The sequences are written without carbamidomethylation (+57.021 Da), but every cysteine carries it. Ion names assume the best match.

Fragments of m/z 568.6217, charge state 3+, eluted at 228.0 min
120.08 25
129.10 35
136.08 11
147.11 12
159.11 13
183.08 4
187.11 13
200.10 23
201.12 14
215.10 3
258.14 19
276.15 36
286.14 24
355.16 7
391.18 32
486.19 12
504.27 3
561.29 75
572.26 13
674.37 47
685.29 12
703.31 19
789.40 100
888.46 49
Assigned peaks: 147.11: y1 +K, 276.15: y2 +E, 391.18: y3 +D, 504.27: y4 +I, 561.29: y5 +G, 674.37: y6 +L, 789.40: y7 +D, 888.46: y8 +V, 200.10: b2 +AQ, 572.26: b6, 703.31: b7 +M, 129.10: y1-H2O, 258.14: y2-H2O, 183.08: b2-NH3, 685.29: b7-H2O, 159.11: internal SV-CO, 187.11: internal SV, 215.10: internal VD, 286.14: internal VAD
Rank 1: AQSVADMLVDLGIDEK
Certainty: moderate, 70%
Runners-up: AQAVADM(+15.99)LVDLGIDEK [very low, 30%]
More than one peptide fits the precursor and some of the fragments.

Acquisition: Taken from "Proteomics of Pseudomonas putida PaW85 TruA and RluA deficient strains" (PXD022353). The specimen is from Pseudomonas putida KT2440. The sample: strain: PaW85 (KT2440 isogenic); material: whole cells; genotype: rluA deletion; medium: M9 glucose + casamino acids; time: mid-log phase. Enzymatic digestion was performed using trypsin. The spectra were recorded on LTQ Orbitrap XL.